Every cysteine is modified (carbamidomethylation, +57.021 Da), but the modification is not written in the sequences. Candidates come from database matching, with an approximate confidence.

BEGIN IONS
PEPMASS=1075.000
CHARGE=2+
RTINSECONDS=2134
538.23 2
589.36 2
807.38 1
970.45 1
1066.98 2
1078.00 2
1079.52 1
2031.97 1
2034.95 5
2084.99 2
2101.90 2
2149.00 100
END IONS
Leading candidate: NPYYGSSM[+15.9949]LTCGNVVETIK (possible)
Measured neutral mass: 2147.985 Da
Peak assignments: prec 2149.00 | y18 2034.95 | b4 538.23 | y5 589.36

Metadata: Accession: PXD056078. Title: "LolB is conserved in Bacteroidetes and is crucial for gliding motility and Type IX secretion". The sample is from Flavobacterium johnsoniae. Digestion was done with trypsin. Spectra were acquired on timsTOF Pro.